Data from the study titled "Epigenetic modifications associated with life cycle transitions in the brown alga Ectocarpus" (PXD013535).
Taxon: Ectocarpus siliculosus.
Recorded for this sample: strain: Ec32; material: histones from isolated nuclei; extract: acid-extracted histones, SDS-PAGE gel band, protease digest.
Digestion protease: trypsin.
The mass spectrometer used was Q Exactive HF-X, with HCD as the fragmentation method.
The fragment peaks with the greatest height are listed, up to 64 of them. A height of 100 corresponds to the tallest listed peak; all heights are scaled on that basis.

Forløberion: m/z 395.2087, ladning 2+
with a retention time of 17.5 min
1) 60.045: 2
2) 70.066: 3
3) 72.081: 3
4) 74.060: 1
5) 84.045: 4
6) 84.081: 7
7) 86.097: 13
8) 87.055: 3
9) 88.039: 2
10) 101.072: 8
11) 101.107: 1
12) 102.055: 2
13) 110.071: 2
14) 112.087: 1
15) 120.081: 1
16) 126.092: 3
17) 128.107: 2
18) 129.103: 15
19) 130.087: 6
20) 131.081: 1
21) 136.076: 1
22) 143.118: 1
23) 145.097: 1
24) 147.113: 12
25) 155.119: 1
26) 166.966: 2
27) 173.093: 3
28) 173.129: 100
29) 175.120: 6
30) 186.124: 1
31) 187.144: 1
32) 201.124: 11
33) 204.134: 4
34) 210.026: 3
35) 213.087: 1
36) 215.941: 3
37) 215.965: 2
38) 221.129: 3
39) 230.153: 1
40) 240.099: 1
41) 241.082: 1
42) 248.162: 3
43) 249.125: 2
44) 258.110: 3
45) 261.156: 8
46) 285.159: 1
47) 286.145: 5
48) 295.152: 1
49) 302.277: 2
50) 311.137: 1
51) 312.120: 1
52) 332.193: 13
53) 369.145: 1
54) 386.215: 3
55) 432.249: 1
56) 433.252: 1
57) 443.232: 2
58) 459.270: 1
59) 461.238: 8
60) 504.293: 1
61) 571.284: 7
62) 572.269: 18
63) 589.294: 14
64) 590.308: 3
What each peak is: 147.113: y1, 204.134: y2, 261.156: y3, 332.193: y4, 461.238: y5, 589.294: y6, 295.152: y6 2+, 201.124: b2, 129.103: y1-H2O, 130.087: y1-NH3, 186.124: y2-H2O, 571.284: y6-H2O, 572.269: y6-NH3, 286.145: y6-H2O 2+, 60.045: a1, 173.129: a2, 240.099: internal QE-H2O, 258.110: internal QE, 84.045: immonium E-H2O, 84.081: immonium K-NH3, 86.097: immonium L/I, 101.072: immonium Q, 101.107: immonium K, 102.055: immonium E
Top candidate: SIQEAGGK [very high]
PTMs: none | Calculated monoisotopic mass: 788.4028 Da | Bonds covered: 6 of 7 | Protein match: 3-oxoacyl-[acyl-carrier-protein] reductase (Esi_0002_0211, D7FQ82) | Residues: 92-99 | Protein's organism: Ectocarpus siliculosus | Observed mass: 788.403 Da | Stretches of unproven order: S1-I2